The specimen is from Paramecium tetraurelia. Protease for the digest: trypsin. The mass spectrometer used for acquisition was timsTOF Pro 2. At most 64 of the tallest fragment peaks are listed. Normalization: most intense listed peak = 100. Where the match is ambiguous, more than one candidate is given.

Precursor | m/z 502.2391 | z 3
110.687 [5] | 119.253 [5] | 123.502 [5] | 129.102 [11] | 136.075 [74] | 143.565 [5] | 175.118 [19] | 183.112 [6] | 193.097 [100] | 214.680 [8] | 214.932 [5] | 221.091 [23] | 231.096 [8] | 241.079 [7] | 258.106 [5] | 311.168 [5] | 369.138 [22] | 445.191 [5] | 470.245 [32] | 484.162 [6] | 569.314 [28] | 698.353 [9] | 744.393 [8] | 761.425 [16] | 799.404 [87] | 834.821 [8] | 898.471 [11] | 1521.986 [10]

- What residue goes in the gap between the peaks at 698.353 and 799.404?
  Gap: 101.051 | Match: threonine (T) | Residue mass: 101.048

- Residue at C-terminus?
  Arginine, written R.

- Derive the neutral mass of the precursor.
  Subtract 1.00728 from the m/z and multiply the result by 3: 1503.695 Da.

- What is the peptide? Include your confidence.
  - GYEEQVTEVGTHR (99%)

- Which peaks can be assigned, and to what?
  175.12 y1
470.25 y4
569.31 y5
698.35 y6
799.40 y7
898.47 y8
221.09 b2
193.10 a2
231.10 internal TE
258.11 internal EQ
136.08 immonium Y